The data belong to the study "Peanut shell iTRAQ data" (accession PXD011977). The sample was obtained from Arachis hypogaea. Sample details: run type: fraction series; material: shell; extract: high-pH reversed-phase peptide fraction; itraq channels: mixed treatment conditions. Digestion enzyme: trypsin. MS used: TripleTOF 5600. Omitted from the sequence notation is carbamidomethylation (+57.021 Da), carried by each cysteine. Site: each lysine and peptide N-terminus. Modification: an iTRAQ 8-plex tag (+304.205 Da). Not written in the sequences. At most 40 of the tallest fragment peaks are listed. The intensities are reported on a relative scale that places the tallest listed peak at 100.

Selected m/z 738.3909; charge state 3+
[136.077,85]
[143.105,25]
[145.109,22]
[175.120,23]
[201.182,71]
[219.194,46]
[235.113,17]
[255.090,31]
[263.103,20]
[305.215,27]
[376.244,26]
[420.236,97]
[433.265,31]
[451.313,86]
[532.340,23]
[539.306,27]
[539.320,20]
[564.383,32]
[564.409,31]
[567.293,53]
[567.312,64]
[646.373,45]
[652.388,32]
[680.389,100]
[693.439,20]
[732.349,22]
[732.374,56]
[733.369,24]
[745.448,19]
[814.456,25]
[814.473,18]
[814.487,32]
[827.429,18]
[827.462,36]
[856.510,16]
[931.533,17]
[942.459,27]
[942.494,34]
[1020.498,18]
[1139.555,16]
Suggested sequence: DFIFDQSEAYEIK - 99%
Modified residues: only the fixed ones | Formula: C88[13C]14H153N21[15N]2O31 | Calculated monoisotopic mass: 2212.1513 Da | Explained intensity: 52% | Bonds covered: 9 of 12 | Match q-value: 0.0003 | Measured neutral mass: 2212.151 Da
Assignments:
[136.077,85] [Y immonium]
[143.105,25] [unassigned]
[145.109,22] [unassigned]
[175.120,23] [unassigned]
[201.182,71] [unassigned]
[219.194,46] [unassigned]
[235.113,17] [unassigned]
[255.090,31] [unassigned]
[263.103,20] [internal-FD]
[305.215,27] [intact tag]
[376.244,26] [unassigned]
[420.236,97] [b(1)]
[433.265,31] [unassigned]
[451.313,86] [y(1)]
[532.340,23] [unassigned]
[539.306,27] [a(2)]
[539.320,20] [unassigned]
[564.383,32] [unassigned]
[564.409,31] [y(2)]
[567.293,53] [unassigned]
[567.312,64] [b(2)]
[646.373,45] [unassigned]
[652.388,32] [a(3)]
[680.389,100] [b(3)]
[693.439,20] [y(3)]
[732.349,22] [unassigned]
[732.374,56] [p-H2O 3+]
[733.369,24] [unassigned]
[745.448,19] [unassigned]
[814.456,25] [unassigned]
[814.473,18] [unassigned]
[814.487,32] [unassigned]
[827.429,18] [unassigned]
[827.462,36] [b(4)]
[856.510,16] [y(4)]
[931.533,17] [unassigned]
[942.459,27] [unassigned]
[942.494,34] [b(5)]
[1020.498,18] [unassigned]
[1139.555,16] [b(7)-H2O]